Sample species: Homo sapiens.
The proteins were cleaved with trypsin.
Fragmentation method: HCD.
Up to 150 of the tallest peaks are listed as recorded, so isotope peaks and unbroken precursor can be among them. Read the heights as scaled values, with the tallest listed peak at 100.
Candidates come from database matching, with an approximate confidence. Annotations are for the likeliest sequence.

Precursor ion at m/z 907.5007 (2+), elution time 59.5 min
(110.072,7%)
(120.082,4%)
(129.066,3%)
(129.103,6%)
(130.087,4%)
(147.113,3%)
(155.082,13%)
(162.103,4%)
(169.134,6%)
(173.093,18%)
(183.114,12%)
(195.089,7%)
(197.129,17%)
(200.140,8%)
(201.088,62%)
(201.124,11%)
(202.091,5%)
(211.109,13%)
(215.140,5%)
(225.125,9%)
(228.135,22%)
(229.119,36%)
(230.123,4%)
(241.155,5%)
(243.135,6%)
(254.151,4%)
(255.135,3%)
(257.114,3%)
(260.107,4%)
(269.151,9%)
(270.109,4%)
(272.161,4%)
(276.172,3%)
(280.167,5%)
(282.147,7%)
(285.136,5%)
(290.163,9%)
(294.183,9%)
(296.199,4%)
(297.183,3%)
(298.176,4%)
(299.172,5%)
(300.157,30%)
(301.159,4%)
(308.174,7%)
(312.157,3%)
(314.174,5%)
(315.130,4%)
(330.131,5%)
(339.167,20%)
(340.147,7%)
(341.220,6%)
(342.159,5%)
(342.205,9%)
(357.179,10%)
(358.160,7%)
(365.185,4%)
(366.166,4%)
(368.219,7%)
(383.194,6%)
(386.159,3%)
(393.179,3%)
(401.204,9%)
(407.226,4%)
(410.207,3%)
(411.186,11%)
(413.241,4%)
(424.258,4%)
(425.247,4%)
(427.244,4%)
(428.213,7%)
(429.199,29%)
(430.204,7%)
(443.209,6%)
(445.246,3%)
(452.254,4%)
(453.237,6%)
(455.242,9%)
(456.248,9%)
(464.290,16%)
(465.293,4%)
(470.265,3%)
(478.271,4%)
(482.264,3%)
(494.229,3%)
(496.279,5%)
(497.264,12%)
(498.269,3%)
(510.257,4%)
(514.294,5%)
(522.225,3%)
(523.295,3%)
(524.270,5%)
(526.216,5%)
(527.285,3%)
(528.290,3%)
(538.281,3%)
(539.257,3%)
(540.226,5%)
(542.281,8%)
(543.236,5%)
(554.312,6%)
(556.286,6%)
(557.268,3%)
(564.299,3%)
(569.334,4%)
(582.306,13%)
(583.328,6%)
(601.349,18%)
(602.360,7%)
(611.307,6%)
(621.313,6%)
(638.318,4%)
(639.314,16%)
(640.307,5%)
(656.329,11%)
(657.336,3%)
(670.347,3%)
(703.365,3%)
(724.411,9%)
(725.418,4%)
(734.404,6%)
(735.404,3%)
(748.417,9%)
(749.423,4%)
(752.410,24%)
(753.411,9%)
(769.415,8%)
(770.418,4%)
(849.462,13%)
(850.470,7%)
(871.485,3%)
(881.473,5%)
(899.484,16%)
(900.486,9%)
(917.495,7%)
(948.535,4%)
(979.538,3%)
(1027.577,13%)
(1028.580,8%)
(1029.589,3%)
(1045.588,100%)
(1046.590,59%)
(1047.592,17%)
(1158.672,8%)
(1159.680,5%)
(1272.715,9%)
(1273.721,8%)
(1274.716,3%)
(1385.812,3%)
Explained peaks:
  147.113 y1
  294.183 y2
  464.290 y4
  601.349 y5
  748.417 y6
  849.462 y7
  948.535 y8
  1045.588 y9
  523.295 y9^2
  1158.672 y10
  1272.715 y11
  1385.812 y12
  201.088 b2
  300.157 b3
  429.199 b4
  542.281 b5
  656.329 b6
  769.415 b7
  129.103 y1-H2O
  130.087 y1-NH3
  276.172 y2-H2O
  1027.577 y9-H2O
  514.294 y9-H2O^2
  282.147 b3-H2O
  411.186 b4-H2O
  524.270 b5-H2O
  638.318 b6-H2O
  173.093 a2
  272.161 a3
  401.204 a4
  169.134 internal PV-CO
  183.114 internal VT-H2O
  195.089 internal HG
  197.129 internal PV
  200.140 internal IN-CO
  201.124 internal VT
  211.109 internal EV-H2O
  215.140 internal EI-CO
  225.125 internal EI-H2O
  228.135 internal IN
  229.119 internal EV
  243.135 internal EI
  280.167 internal PVT-H2O
  285.136 internal FH
  298.176 internal PVT
  308.174 internal HGL
  339.167 internal EIN-H2O
  341.220 internal INI
  342.159 internal FHG
  342.205 internal VEI
  357.179 internal EIN
  358.160 internal EVE
  424.258 internal NIPV
  443.209 internal TFHG
  445.246 internal PVTF
  455.242 internal FHGL
  456.248 internal VEIN
  470.265 internal EINI
  582.306 internal PVTFH
  110.072 imm. H
  120.082 imm. F
  202.091 b2 isotope
  230.123 internal EV isotope
  301.159 b3 isotope
  430.204 b4 isotope
  465.293 y4 isotope
  657.336 b6 isotope
  749.423 y6 isotope
  770.418 b7 isotope
  850.470 y7 isotope
  1028.580 y9-H2O isotope
  1029.589 y9-H2O 2nd isotope
  1046.590 y9 isotope
  1047.592 y9 2nd isotope
  1159.680 y10 isotope
  1273.721 y11 isotope
  1274.716 y11 2nd isotope
Proposed sequence: AEVEINIPVTFHGLFK
Posterior probability: 0.99
Mods: none
Monoisotopic mass: 1812.9774 Da
Precursor error: +5.2 ppm
Explained intensity: 69%
Bond coverage: 13 of 15
Protein match: Retinoid isomerohydrolase (RPE65, Q16518)
Residues: 516-531
Organism: Homo sapiens
Measured neutral mass: 1812.987 Da